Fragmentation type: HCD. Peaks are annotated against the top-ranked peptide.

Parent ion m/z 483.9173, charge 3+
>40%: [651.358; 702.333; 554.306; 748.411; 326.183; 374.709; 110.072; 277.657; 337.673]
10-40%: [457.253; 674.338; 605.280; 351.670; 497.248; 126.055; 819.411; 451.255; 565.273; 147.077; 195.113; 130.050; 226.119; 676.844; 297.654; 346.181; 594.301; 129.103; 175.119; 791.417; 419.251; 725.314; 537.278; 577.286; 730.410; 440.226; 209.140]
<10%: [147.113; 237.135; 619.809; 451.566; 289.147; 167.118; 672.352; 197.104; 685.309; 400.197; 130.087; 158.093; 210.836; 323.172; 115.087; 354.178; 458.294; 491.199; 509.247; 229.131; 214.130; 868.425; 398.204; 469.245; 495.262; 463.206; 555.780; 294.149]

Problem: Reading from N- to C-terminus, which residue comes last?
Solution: Arginine (R)

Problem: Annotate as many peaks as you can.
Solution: {"110.072": "imm(H)", "158.093": "y(1)-NH3", "167.118": "a(2)", "175.119": "y(1)", "195.113": "b(2)", "214.130": "y(2)-H2O", "226.119": "int PQ", "229.131": "y(4)++", "277.657": "y(5)++", "323.172": "b(3)", "326.183": "y(6)++", "351.670": "b(7)++", "354.178": "int PQQ", "374.709": "y(7)++", "400.197": "b(8)++", "440.226": "y(4)-NH3", "451.566": "y(13)+++", "457.253": "y(4)", "497.248": "b(10)++", "537.278": "y(5)-NH3", "554.306": "y(5)", "555.780": "y(11)-NH3++", "565.273": "b(6)", "605.280": "int PQQGGH", "619.809": "y(12)-NH3++", "651.358": "y(6)", "674.338": "a(7)", "676.844": "y(13)++", "685.309": "b(7)-NH3", "702.333": "b(7)", "748.411": "y(7)"}

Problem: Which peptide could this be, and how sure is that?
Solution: PPQQGGHPPPPQGR
Confidence in the match: confident, 99%